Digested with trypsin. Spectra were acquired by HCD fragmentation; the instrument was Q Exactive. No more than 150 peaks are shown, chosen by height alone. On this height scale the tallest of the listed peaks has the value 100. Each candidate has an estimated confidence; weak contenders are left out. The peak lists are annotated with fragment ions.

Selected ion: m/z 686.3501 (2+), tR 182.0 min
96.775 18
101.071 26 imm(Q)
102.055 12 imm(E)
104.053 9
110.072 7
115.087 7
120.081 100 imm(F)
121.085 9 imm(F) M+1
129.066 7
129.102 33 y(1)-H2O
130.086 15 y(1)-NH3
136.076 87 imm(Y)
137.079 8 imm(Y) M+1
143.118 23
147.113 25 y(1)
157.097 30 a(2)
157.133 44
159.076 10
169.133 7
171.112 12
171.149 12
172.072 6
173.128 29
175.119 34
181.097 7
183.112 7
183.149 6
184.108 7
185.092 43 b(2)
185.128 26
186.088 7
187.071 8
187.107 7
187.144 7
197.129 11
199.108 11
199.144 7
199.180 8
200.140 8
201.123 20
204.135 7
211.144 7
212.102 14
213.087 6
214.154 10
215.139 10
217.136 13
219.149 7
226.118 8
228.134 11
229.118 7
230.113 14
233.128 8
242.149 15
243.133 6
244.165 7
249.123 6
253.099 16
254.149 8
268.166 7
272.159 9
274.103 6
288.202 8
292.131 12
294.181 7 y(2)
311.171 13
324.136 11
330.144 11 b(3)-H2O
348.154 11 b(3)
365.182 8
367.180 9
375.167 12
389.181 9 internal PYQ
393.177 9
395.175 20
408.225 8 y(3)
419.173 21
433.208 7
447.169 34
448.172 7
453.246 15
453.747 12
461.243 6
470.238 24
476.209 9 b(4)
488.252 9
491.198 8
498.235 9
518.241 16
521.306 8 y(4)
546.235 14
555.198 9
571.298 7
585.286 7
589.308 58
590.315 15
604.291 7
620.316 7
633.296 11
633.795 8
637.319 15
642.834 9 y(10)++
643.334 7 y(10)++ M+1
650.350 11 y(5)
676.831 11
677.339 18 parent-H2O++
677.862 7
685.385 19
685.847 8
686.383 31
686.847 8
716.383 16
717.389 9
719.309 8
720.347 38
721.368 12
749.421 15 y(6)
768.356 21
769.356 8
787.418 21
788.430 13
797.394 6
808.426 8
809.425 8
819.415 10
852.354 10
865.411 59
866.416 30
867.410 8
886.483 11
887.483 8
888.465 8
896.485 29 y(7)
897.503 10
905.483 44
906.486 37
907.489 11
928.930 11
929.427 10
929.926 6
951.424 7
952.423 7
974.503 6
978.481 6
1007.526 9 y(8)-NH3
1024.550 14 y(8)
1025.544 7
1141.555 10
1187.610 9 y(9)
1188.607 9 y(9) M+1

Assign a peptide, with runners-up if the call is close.
#1 SPYQFVELNFK (0.99)

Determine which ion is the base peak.
The peak at m/z 120.081 is imm(F): the immonium ion of phenylalanine.

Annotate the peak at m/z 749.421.
For m/z 749.421, the assignment is y(6): the last 6 residues (VELNFK), charge 1+.

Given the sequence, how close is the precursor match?
The calculated m/z equals 686.3508; accordingly, the error equals -1.0 ppm.

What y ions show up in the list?
y1, y2, y3, y4, y5, y6, y7, y8, y9 and y10.